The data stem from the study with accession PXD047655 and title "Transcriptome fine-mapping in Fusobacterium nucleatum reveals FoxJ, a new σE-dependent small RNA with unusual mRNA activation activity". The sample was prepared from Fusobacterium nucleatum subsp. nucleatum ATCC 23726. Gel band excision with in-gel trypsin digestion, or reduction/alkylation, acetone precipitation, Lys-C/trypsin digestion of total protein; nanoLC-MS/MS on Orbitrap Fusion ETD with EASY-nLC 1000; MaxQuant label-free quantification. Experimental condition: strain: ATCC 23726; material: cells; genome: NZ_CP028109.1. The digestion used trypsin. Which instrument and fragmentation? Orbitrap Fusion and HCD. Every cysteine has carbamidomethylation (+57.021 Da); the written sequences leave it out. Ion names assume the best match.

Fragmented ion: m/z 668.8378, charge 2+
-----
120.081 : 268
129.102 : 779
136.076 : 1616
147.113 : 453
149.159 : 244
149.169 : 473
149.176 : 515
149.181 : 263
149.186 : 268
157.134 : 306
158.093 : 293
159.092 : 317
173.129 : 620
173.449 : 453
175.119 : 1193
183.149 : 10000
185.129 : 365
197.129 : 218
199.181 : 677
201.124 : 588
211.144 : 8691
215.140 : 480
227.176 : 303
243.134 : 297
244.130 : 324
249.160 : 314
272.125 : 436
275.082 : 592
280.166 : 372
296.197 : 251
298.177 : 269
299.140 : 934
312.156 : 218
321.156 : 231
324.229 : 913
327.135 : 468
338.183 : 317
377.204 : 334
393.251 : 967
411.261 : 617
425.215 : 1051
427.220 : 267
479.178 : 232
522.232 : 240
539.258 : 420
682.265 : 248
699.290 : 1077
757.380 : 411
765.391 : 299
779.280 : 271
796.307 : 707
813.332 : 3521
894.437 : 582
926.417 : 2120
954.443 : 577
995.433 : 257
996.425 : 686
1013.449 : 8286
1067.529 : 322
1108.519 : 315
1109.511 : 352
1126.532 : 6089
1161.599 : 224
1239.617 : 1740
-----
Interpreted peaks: a2+ 183.149, b2+ 211.144, y8+ 1013.449, y9+ 1126.532, y6+ 813.332, y7+ 926.417, y10+ 1239.617, immonium Y 136.076, y1+ 175.119, y5+ 699.290, y3+ 425.215, b4-H2O+ 393.251, b3+ 324.229, y6-NH3+ 796.307, y8-NH3+ 996.425, int(LI-CO) 199.181, int(IS-CO) 173.129, b4+ 411.261, int(NC) 275.082, int(IS) 201.124, y4+ 539.258, y9-NH3+ 1109.511, y2+ 338.183, y9-H2O+ 1108.519, int(LI) 227.176, y1-NH3+ 158.093, y8-H2O+ 995.433, y5-NH3+ 682.265, y4-NH3+ 522.232, y2-NH3+ 321.156
Rank 1: PLISINCNSYR (confidence 0.99)
Calculated monoisotopic mass: 1335.6605 Da | Bond coverage: 10 of 10 | Taxon: Fusobacterium nucleatum | Precursor neutral mass: 1335.661 Da | Order not shown by the fragments: none